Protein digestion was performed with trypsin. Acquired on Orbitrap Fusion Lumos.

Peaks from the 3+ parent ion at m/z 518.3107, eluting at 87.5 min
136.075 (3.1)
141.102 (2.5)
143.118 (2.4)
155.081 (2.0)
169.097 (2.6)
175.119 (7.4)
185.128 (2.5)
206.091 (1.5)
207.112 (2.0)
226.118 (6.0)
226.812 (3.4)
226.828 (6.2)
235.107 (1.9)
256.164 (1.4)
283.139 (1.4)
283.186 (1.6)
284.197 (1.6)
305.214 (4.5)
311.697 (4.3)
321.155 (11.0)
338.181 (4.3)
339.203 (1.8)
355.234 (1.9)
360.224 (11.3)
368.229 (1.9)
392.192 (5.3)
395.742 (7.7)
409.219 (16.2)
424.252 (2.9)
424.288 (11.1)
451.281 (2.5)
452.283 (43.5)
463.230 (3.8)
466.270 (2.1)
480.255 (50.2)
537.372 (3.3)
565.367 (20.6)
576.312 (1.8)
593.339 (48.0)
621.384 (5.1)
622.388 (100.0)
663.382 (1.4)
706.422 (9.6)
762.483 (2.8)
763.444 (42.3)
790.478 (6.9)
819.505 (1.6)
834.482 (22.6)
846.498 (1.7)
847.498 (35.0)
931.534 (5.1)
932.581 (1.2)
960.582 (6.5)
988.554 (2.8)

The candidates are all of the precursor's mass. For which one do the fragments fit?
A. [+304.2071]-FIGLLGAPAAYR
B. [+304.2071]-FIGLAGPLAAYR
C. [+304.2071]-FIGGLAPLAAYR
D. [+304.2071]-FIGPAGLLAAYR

Best fit: D
Per candidate, the matched b and y ions number 10 for A, 12 for B, 12 for C and 17 for D.

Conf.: 0.99
Peak labels:
175.119 → y1 +R
338.181 → y2 +Y
409.219 → y3 +A
480.255 → y4 +A
593.339 → y5 +L
706.422 → y6 +L
763.444 → y7 +G
834.482 → y8 +A
931.534 → y9 +P
466.270 → y9^2+
988.554 → y10 +G
452.283 → b1 +[+304.2071]-F
565.367 → b2 +I
622.388 → b3 +G
790.478 → b5 +PA
847.498 → b6 +G
960.582 → b7 +L
321.155 → y2-NH3
392.192 → y3-NH3
463.230 → y4-NH3
576.312 → y5-NH3
424.288 → a1
537.372 → a2
762.483 → a5
819.505 → a6
932.581 → a7
141.102 → int. PA-CO
155.081 → int. GP
169.097 → int. PA
185.128 → int. LA
207.112 → int. AY-CO
226.118 → int. GPA
235.107 → int. AY
256.164 → int. LAA
283.139 → int. GPAG
284.197 → int. GLL
339.203 → int. IGPA
355.234 → int. AGLL
136.075 → imm. Y
305.214 → tag ion